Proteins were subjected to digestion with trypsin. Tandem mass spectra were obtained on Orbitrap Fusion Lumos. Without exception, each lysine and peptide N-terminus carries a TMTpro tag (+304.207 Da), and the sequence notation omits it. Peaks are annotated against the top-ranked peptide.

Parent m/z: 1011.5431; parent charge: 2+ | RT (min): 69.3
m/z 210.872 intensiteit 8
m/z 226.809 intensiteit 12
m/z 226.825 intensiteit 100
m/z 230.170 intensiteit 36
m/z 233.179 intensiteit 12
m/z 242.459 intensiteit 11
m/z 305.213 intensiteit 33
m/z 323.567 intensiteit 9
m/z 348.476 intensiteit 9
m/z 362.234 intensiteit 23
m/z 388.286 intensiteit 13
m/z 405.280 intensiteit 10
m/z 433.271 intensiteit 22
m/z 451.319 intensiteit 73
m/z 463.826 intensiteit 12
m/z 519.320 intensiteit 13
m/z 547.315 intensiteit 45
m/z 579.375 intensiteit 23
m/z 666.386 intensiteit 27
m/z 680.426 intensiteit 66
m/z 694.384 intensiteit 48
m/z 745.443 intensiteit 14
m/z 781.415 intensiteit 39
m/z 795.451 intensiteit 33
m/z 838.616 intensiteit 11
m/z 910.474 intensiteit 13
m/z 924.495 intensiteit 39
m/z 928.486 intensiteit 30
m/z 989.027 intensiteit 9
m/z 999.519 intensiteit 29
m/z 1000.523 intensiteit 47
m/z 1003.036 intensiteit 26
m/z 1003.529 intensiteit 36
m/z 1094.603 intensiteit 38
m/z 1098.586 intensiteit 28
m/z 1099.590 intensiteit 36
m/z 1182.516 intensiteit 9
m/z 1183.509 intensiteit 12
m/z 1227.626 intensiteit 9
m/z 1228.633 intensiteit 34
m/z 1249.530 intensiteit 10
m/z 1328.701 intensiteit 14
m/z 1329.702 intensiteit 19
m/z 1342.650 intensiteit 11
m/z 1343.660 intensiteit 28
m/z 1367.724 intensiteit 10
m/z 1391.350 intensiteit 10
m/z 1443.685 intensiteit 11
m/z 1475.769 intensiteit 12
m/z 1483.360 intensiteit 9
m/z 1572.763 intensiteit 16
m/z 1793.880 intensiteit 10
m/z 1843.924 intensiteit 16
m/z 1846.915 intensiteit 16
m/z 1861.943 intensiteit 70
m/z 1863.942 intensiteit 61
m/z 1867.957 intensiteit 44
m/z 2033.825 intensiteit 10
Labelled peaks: y1 451.319 | y2 579.375 | y3 680.426 | y4 795.451 | y5 924.495 | y7 1094.603 | y9 1328.701 | y10 1475.769 | b1 362.234 | b2 433.271 | b3 547.315 | b4 694.384 | b5 781.415 | b6 928.486 | b7 999.519 | b8 1098.586 | b9 1227.626 | b10 1342.650 | b6-18 910.474 | a2 405.280 | a3 519.320 | a4 666.386 | precursor-17^2+ 1003.036 | whole tag 305.213 | precursor-17^2+ iso1 1003.529 | b8 iso1 1099.590 | y9 iso1 1329.702
Potential peptides:
1) GANFSFAVEDTQK | 99%
Modified residues: only the fixed ones | Chemical formula: C78[13C]14H142N18[15N]4O28 | Precursor error: +0.1 ppm | Matched intensity: 54%